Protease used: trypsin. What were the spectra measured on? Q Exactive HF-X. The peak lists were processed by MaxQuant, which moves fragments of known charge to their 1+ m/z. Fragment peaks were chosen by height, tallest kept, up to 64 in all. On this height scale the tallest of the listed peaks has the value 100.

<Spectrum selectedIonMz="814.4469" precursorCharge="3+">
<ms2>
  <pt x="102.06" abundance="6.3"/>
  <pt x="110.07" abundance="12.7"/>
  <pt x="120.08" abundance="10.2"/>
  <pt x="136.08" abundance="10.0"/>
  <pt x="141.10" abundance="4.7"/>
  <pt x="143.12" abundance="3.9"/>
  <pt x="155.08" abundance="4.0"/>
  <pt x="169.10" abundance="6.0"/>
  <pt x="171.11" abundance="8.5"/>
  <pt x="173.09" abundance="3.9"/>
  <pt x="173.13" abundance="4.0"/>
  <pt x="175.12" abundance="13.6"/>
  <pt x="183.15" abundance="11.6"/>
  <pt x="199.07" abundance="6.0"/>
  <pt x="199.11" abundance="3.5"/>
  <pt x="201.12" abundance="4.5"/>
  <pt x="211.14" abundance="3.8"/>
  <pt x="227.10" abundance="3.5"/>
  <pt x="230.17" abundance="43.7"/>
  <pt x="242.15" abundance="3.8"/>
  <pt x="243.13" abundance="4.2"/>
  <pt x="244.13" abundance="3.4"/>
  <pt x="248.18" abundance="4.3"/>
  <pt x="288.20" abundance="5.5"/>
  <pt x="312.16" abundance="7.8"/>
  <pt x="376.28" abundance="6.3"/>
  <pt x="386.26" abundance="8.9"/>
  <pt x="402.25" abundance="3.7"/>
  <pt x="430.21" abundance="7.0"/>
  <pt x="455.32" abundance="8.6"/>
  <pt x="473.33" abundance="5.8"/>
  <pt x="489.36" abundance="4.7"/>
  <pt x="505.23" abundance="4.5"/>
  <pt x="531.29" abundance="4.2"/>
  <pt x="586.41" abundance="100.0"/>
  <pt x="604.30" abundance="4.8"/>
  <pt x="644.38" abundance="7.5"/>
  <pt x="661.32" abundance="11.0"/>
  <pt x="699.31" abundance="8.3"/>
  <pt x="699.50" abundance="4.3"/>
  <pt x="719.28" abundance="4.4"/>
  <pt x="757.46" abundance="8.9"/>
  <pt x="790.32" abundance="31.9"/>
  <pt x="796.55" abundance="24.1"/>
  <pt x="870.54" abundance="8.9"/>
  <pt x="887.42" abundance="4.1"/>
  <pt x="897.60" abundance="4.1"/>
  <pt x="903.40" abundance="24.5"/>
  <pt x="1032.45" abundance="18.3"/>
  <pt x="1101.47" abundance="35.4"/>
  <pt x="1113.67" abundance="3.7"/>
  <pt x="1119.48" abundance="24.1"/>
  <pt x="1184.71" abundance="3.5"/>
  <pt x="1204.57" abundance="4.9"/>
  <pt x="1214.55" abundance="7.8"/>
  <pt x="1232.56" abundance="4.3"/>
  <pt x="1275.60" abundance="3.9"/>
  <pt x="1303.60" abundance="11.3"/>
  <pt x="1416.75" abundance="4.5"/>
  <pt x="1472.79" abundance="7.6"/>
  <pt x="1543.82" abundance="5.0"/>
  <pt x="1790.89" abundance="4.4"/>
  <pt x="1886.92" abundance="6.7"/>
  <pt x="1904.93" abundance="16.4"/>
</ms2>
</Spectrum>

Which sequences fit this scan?
RGTDEC[Carbamidomethyl]AIESIAVAATPIPK[TMT6plex]L (0.99)

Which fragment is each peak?
489.36: y2
586.41: y3
699.50: y4
796.55: y5
897.60: y6
430.21: b4
719.28: b6
790.32: b7
903.40: b8
1032.45: b9
1119.48: b10
1232.56: b11
1303.60: b12
1101.47: b10-H2O
1214.55: b11-H2O
1204.57: a11
1275.60: a12
143.12: internal AV-CO
155.08: internal AT-H2O
171.11: internal AV
173.09: internal AT
173.13: internal SI-CO
183.15: internal PI-CO
199.11: internal TP
201.12: internal SI
211.14: internal PI
242.15: internal AVA
243.13: internal IE
244.13: internal AAT
455.32: internal PK[TMT6plex]
102.06: immonium E
230.17: tag ion

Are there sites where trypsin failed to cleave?
It contains 2, located after R1 and K20.

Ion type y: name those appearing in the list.
y2, y3, y4, y5 and y6.

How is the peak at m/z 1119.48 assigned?
The signal at m/z 1119.48 corresponds to b10, namely the first 10 residues (RGTDECAIES), charge 1+.

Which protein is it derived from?
Dipeptidyl peptidase 1 (CTSC, P53634), residues 443 to 463.